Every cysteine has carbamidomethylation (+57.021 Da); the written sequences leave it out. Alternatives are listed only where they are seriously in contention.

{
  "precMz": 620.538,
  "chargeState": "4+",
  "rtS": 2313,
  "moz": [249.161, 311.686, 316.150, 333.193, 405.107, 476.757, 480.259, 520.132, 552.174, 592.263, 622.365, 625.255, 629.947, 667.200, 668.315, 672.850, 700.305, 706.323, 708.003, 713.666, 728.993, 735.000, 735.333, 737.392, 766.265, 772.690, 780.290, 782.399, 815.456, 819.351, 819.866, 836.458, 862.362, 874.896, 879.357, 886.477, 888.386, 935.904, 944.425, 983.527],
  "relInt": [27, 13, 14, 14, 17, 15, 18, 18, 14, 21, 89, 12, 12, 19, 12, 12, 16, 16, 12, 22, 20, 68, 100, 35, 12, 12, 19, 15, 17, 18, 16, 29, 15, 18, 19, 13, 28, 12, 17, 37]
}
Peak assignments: y2 +WK = 333.193 | y3 +F = 480.259 | y10++ = 700.305 | y12++ +TH = 819.351 | y13+++ +H = 592.263 | y14++ +L = 944.425 | y14+++ = 629.947 | y17+++ +SDI = 735.000 | y18+++ +L = 772.690 | y13-NH3++ = 879.357 | y14-NH3++ = 935.904 | a2 = 249.161 | LSD internal = 316.150 | y17+++ isotope = 735.333
Possible identities:
1) YLSDILHTHM(ox)DYDEHLFWK	0.90
Modified residues: oxidation on M10; Chemical formula: C115H159N27O33S; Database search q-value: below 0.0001; Observed mass: 2478.123 Da

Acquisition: The biological material was derived from Flavobacterium sp. F52. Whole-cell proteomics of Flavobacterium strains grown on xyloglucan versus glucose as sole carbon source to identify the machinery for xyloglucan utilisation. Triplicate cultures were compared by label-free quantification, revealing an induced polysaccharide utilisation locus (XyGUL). Recorded for this sample: strain: DSM2064 (UW101); material: whole cells; medium: minimal A medium with xyloglucan. The proteins had been digested by trypsin. These spectra were measured on Orbitrap Fusion.